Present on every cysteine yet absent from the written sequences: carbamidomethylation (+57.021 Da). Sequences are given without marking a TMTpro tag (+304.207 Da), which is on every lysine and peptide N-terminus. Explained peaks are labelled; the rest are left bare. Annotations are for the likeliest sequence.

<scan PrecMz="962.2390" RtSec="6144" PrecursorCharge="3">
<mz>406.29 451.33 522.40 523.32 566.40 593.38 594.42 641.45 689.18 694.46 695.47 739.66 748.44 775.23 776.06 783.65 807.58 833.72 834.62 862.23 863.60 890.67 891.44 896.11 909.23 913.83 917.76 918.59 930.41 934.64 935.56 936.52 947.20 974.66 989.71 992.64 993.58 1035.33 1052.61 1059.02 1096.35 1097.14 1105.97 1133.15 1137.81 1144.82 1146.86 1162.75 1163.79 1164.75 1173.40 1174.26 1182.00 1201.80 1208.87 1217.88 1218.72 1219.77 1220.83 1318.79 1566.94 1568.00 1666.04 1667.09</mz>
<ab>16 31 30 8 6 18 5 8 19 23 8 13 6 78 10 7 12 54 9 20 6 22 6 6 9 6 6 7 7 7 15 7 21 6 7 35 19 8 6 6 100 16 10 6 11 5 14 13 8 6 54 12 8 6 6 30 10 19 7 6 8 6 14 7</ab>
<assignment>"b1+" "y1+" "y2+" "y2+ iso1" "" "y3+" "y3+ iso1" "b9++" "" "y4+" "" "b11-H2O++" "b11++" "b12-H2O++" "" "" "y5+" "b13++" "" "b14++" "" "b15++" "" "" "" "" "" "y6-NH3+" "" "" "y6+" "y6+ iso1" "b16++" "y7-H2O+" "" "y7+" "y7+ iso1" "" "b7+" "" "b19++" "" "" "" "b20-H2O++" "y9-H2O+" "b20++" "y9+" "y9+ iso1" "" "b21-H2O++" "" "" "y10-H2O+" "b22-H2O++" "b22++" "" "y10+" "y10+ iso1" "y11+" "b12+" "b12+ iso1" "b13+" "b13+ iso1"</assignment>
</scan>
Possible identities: {"TPPPELLQTLTAVGGIGQLTAAK": "99%"}
Share of listed intensity explained: 79%
Bond coverage: 15 of 22
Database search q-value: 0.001
Taxon: Homo sapiens
Measured neutral mass: 2883.695 Da

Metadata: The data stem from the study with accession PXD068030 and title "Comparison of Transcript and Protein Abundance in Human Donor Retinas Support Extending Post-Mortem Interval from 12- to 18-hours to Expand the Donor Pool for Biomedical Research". Species sampled: Homo sapiens. Sample conditions: material: retina (macular punch inferior to fovea); mixed in multiplex: post-mortem interval 12 h and 18 h, 7 donors; fraction: high pH fraction 40% acetonitrile. The protease here was trypsin. Instrument used: Orbitrap Eclipse. Fragmentation used: CID. Fragment m/z values are accurate only to about 0.5.